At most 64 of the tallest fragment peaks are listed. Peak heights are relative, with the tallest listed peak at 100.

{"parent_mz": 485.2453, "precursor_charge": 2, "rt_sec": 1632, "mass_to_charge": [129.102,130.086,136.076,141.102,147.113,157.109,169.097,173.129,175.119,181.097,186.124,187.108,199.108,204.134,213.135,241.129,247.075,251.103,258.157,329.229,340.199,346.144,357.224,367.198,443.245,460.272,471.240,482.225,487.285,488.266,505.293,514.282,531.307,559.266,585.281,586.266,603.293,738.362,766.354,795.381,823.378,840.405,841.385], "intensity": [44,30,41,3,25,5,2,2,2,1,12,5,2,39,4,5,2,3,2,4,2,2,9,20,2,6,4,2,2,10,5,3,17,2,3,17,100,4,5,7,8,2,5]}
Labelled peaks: y1 +K at 147.113; y2 +G at 204.134; y3 +Y at 367.198; y4 +D at 482.225; b2 +RT at 258.157; b3 +V at 357.224; b4 +M at 488.266; b5 +D at 603.293; b6 +Y at 766.354; b7 +G at 823.378; y1-H2O at 129.102; y1-NH3 at 130.086; y2-H2O at 186.124; y2-NH3 at 187.108; b2-NH3 at 241.129; b3-NH3 at 340.199; b4-NH3 at 471.240; b5-H2O at 585.281; b5-NH3 at 586.266; a3 at 329.229; a4 at 460.272; a6 at 738.362; a7 at 795.381; int(MD) at 247.075; int(VMD) at 346.144; Y immonium at 136.076
Top hit: RTVMDYGK
Chance of being right: 99%
PTMs: none; Elemental formula: C41H68N12O13S; Calculated mass: 968.4750 Da; Precursor error: +1.1 ppm; Explained intensity: 87%; Backbone bonds with an ion: 6 of 7; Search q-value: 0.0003; Neutral mass: 968.476 Da; Order not fixed by the main ion series: R1-T2

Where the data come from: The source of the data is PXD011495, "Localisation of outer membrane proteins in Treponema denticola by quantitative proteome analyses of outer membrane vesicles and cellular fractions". The sample was prepared from Treponema denticola ATCC 35405. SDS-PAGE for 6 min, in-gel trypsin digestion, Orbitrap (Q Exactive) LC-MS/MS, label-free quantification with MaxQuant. Recorded for this sample: strain: ATCC 35405. Peptides were produced with trypsin as the protease. Instrument = Q Exactive; fragmentation = HCD.